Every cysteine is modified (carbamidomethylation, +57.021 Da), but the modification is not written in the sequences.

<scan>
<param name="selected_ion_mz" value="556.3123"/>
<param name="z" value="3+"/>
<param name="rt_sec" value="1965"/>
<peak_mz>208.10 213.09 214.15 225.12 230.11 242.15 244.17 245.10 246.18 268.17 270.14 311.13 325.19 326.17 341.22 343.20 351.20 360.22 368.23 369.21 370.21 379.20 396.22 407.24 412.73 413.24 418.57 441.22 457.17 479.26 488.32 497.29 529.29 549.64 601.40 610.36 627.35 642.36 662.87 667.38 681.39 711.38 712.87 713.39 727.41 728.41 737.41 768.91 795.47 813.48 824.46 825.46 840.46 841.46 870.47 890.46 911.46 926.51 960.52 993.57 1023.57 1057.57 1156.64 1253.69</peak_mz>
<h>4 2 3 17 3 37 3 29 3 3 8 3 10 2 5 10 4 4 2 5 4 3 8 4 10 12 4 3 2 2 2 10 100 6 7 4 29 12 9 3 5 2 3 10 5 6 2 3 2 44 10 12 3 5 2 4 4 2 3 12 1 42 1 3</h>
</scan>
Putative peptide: LQTAPVPM(ox)PDLKNVK
Match probability: 0.99
Modifications: oxidation on M8; Formula: C74H127N19O22S; Calculated mass: 1665.9124 Da; Precursor error: +1.6 ppm; Share of listed intensity explained: 77%; Cleavages seen: 11 of 14; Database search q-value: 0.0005; Protein: Microtubule-associated protein tau (MAPT, P10636); Residues: 560-574; Species: Homo sapiens; Precursor neutral mass: 1665.915 Da
Peak assignments: internal PD at 213.09, a2 at 214.15, b2-NH3 at 225.12, internal QT at 230.11, b2 at 242.15, internal PM(ox) at 245.10, y2 at 246.18, internal APV at 268.17, internal TAP at 270.14, b3-H2O at 325.19, b3-NH3 at 326.17, b3 at 343.20, y3 at 360.22, internal TAPV at 369.21, b4-H2O at 396.22, y7++ at 407.24, internal PVPM(ox) at 441.22, internal PM(ox)PD at 457.17, y4 at 488.32, y9-CH4SO++ at 497.29, y9++ at 529.29, y5 at 601.40, b6 at 610.36, y11++ at 627.35, y12++ at 662.87, internal PDLKNV at 667.38, y13-CH4SO++ at 681.39, b13++ at 711.38, y13++ at 713.39, y14-NH3++ at 768.91, y7-H2O at 795.47, y7 at 813.48, y8 at 960.52, y9-CH4SO at 993.57, y9 at 1057.57, y10 at 1156.64, y11 at 1253.69
Probably co-isolated: SRTPSLPTPPTREPK [z=3] - y2 at 244.17, b6 at 642.36, y6 at 727.41, y7 at 824.46, b8 at 840.46

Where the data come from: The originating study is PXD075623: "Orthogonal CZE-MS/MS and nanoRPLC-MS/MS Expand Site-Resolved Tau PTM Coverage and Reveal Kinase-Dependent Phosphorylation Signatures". Sample from Homo sapiens. Sample conditions: material: recombinant tau protein; treatment: GSK3β in vitro phosphorylation; tau isoform: 2N4R. Digestion of the proteins employed trypsin. MS/MS on Orbitrap Exploris 480, fragmentation by HCD.